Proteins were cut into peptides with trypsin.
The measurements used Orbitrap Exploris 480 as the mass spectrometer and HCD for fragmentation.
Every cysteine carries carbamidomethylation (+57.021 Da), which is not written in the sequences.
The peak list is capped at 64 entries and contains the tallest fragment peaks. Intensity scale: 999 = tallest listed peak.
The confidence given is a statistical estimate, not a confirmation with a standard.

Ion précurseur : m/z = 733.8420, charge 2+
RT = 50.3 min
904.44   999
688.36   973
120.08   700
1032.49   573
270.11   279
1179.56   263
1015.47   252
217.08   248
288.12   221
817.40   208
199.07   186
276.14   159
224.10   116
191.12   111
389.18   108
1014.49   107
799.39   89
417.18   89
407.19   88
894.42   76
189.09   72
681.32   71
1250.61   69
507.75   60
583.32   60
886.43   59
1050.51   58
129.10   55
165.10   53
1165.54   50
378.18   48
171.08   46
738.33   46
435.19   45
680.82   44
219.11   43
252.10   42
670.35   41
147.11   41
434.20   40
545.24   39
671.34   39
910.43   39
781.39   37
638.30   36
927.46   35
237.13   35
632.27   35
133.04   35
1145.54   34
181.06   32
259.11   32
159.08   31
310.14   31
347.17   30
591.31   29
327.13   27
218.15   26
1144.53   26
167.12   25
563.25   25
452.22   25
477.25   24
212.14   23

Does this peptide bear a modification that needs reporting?
No, nothing to report.

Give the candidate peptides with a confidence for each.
{"ESAFQSEPRISES": "secure"}

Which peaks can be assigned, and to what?
120.08 imm F, 159.08 SA internal, 189.09 a2, 191.12 AF-CO internal, 199.07 b2-H2O, 217.08 b2, 219.11 AF internal, 270.11 b3-H2O, 276.14 FQ internal, 288.12 b3, 347.17 AFQ internal, 407.19 a4, 417.18 b4-H2O, 434.20 SAFQ internal, 435.19 b4, 507.75 y9-H2O 2+, 545.24 b5-H2O, 563.25 b5, 583.32 PRISE internal, 591.31 y5, 632.27 b6-H2O, 670.35 y6-H2O, 671.34 y6-NH3, 681.32 b12 2+, 688.36 y6, 799.39 y7-H2O, 817.40 y7, 886.43 y8-H2O, 904.44 y8, 1014.49 y9-H2O, 1015.47 y9-NH3, 1179.56 y10, 1250.61 y11

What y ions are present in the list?
y5, y6, y7, y8, y10 and y11.

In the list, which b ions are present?
b2, b3, b4, b5 and b12.

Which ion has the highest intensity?
Assignment for m/z 904.44: y8, i.e. the last 8 residues (SEPRISES), charge 1+.

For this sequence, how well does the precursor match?
That is an error of +0.6 ppm, since the calculated m/z is 733.8415.